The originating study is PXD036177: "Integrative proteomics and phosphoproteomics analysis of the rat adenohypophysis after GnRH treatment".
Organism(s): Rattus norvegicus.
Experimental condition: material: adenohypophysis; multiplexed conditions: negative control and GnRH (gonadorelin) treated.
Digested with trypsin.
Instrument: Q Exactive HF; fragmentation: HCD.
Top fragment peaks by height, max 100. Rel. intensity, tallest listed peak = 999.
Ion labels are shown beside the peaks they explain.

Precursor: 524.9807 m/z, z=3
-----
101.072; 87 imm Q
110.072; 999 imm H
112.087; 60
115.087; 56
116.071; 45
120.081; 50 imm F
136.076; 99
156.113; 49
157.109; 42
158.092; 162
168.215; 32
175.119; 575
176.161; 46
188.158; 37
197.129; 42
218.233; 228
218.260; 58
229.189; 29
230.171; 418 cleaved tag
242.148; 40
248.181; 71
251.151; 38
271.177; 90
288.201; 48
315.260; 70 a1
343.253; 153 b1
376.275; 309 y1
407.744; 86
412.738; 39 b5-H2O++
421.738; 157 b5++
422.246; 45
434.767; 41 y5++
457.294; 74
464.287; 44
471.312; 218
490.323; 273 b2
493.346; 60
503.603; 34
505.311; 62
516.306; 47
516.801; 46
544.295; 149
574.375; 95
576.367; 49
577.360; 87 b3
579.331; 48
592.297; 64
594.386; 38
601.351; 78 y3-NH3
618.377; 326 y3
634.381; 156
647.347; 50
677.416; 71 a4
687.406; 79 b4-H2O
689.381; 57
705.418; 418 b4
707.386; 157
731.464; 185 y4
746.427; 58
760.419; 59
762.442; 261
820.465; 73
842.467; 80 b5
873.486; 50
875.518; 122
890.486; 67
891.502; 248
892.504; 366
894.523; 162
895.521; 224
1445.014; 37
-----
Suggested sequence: [+229.1629]-IFSQHLQNK[+229.1629] (99%)
Mods: a TMT 6/10/11-plex tag on the N-terminus and a TMT 6/10/11-plex tag on K9; Theoretical neutral mass: 1571.9190 Da; Bond coverage: 7 of 8; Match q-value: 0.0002; Protein's organism: Rattus norvegicus; Measured neutral mass: 1571.920 Da